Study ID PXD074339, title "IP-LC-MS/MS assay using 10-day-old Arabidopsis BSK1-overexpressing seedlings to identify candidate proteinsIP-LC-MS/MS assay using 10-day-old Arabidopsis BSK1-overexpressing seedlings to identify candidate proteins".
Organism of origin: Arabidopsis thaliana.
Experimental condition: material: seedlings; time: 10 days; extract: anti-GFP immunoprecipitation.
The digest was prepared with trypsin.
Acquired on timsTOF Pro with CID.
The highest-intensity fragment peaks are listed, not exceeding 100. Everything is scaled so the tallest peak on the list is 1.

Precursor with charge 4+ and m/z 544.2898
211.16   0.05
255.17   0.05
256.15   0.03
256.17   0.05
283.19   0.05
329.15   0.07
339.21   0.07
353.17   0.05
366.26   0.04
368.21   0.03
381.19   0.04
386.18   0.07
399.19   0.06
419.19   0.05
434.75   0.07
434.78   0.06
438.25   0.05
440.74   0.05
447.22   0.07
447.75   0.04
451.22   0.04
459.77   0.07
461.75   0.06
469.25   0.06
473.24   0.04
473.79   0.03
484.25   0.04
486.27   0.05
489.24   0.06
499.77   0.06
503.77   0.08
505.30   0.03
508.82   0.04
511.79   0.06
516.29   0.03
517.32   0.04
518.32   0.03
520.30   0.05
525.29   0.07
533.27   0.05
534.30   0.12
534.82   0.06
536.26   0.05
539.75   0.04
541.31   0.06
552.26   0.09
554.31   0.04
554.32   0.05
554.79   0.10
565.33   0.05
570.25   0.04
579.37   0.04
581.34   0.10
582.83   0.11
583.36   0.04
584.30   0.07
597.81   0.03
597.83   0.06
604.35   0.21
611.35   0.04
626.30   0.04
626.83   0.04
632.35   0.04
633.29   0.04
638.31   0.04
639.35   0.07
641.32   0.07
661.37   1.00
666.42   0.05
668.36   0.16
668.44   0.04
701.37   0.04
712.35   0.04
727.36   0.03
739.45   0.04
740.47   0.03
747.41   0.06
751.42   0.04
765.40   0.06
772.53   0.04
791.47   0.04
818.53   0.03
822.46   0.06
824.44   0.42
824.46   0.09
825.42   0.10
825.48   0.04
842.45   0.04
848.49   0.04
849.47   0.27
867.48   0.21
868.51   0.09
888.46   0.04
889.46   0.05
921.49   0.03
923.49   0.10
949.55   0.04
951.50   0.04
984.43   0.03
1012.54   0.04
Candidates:
1. [Carbamidomethyl]-TVAKPKGPSGSPWYGSDRVK (0.20)
2. TVAKPK[Carbamidomethyl]GPSGSPWYGSDRVK (0.10)
3. TVAK[Carbamidomethyl]PKGPSGSPWYGSDRVK (0.05)
The doubt is over which residue is modified.
Observed mass: 2173.130 Da
Peak assignments (first sequence): 517.32 -> y4, 604.35 -> y5, 661.37 -> y6, 824.44 -> y7, 597.81 -> y10^2, 626.30 -> y11^2, 923.49 -> y17^2, 554.32 -> b5, 739.45 -> b7, 534.30 -> b11^2, 582.83 -> b12^2, 525.29 -> b11-H2O^2, 329.15 -> internal PSGS